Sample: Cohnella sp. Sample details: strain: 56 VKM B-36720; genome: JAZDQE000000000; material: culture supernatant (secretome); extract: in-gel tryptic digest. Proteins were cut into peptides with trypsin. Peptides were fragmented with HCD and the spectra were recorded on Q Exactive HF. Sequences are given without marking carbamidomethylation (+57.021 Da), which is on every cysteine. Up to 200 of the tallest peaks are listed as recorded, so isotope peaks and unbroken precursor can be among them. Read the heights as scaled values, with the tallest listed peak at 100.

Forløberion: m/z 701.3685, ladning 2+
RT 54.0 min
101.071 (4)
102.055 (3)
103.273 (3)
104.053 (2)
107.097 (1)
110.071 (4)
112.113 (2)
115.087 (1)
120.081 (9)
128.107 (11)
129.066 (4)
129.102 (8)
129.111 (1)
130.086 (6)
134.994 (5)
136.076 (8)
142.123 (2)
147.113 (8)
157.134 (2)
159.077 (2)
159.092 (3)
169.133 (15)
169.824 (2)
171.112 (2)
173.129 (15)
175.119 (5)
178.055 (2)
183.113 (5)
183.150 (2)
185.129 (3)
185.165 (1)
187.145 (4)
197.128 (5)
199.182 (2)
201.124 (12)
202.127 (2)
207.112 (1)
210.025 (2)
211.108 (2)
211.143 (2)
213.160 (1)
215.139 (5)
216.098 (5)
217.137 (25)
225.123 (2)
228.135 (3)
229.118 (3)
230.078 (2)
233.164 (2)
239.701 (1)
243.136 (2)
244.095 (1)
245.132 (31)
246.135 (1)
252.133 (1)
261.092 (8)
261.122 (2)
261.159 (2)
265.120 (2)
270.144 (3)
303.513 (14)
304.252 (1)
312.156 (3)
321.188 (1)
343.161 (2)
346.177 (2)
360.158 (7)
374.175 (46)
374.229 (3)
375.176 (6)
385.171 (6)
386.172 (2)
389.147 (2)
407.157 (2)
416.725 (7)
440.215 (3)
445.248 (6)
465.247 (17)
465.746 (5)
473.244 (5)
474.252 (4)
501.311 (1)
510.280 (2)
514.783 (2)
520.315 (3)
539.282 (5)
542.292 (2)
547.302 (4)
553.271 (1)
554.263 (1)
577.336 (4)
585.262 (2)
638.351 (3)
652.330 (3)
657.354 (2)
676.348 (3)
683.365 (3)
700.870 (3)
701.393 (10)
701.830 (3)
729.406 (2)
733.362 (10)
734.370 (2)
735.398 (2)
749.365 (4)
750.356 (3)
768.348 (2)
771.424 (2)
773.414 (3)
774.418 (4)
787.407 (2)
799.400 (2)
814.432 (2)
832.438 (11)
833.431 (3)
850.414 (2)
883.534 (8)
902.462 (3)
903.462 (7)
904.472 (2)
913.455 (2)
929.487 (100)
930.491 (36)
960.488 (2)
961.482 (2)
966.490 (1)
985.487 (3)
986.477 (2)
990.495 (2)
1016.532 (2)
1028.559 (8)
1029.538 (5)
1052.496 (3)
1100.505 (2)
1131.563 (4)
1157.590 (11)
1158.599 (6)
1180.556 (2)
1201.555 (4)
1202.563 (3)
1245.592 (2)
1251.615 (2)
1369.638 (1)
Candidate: IMEVPVGEAMLGR, 0.99
Calculated mass: 1400.7156 Da
Cleavages seen: 8 of 12
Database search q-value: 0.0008
Neutral mass: 1400.722 Da
Assigned peaks:
* 102.055 = imm(E)
* 104.053 = imm(M)
* 169.133 = int. VP-CO
* 171.112 = int. LG
* 175.119 = y1
* 197.128 = int. VP
* 201.124 = int. EV-CO
* 202.127 = int. EV-CO iso1
* 211.108 = int. EV-H2O
* 217.137 = a2
* 229.118 = int. EV
* 245.132 = b2
* 246.135 = b2 iso1
* 261.092 = int. ME
* 346.177 = a3
* 360.158 = int. MEV
* 374.175 = b3
* 375.176 = b3 iso1
* 389.147 = int. GEAM
* 416.725 = y8++
* 445.248 = a4
* 465.247 = y9++
* 465.746 = y9++ iso1
* 473.244 = b4
* 514.783 = y10++
* 547.302 = y5
* 676.348 = y6
* 733.362 = y7
* 734.370 = y7 iso1
* 814.432 = y8-H2O
* 832.438 = y8
* 929.487 = y9
* 930.491 = y9 iso1
* 1028.559 = y10
* 1157.590 = y11
* 1158.599 = y11 iso1